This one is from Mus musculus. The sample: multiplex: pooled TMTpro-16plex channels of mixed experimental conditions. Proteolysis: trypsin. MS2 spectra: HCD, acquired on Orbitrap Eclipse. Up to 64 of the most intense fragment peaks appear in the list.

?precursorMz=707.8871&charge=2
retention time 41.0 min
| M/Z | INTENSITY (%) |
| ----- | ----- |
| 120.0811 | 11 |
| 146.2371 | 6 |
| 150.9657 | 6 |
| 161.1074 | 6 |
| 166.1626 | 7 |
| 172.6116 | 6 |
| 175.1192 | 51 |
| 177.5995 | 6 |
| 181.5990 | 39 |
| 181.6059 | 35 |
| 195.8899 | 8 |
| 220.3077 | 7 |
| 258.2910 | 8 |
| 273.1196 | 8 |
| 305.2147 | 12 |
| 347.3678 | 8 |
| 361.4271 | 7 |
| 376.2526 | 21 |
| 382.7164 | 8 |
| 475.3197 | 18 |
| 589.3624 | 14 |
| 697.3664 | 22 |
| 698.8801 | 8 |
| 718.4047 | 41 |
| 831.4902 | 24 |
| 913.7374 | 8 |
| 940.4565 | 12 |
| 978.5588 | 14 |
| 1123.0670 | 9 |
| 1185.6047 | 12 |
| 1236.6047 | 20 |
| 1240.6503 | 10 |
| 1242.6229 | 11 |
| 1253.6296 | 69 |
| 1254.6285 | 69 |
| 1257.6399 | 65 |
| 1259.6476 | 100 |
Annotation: {"y1 +R": 175.12, "y5": 697.37, "y7 +NE": 940.46, "b1 +(tmtpro)-A": 376.25, "b2 +V": 475.32, "b3 +N": 589.36, "b4 +E": 718.40, "b5 +I": 831.49, "b6 +F": 978.56, "b8 +FD": 1240.65, "y2-NH3": 273.12, "precursor-H2O++": 698.88, "imm. F": 120.08, "intact tag": 305.21}
Leading candidate: (tmtpro)-AVNEIFFDR, 99%
Molecular formula: C59[13C]7H100N14[15N]2O18
Calculated monoisotopic mass: 1413.7577 Da
Backbone bonds with an ion: 7 of 8
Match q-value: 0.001
Neutral mass: 1413.760 Da
Order not shown by the fragments: F7-D8